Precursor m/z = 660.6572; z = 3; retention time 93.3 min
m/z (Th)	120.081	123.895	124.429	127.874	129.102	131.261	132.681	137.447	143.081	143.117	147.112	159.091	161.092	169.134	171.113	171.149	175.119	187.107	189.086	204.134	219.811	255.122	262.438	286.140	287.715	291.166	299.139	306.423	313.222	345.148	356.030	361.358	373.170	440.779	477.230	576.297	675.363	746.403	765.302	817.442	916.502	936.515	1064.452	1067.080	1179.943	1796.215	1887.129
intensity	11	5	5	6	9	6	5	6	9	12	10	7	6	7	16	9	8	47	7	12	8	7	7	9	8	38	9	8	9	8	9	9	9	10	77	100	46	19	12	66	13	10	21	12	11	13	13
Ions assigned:
m/z 147.112: y1 +K
m/z 204.134: y2 +G
m/z 291.166: y3 +S
m/z 477.230: y5 +GE
m/z 576.297: y6 +V
m/z 675.363: y7 +V
m/z 746.403: y8 +A
m/z 817.442: y9 +A
m/z 916.502: y10 +V
m/z 189.086: b2 +ST
m/z 765.302: b8
m/z 1064.452: b11 +LDA
m/z 129.102: y1-H2O
m/z 187.107: y2-NH3
m/z 161.092: a2
m/z 143.081: int. AA
m/z 143.117: int. AV-CO
m/z 171.113: int. AV
m/z 286.140: int. DAV
m/z 373.170: int. VGES
m/z 120.081: imm(F)
Proposed sequence: STDGAAFDLDAVAAVVGESGK (99%)
Backbone bonds with an ion: 11 of 20
Protein's organism: Candidatus Thiodictyon
Neutral mass: 1978.950 Da

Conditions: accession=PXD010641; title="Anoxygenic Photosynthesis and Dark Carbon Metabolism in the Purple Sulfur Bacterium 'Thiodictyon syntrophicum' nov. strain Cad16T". This sample is of Candidatus Thiodictyon syntrophicum str. Cad16 origin. Sample details: strain: Cad16T; genome: GCA_002813775.1; material: cells from in situ dialysis bag culture; medium: autotrophic Pfennig's medium II; setting: Lake Cadagno chemocline, in situ. Proteolytic enzyme: trypsin. Data were collected with HCD fragmentation on Q Exactive.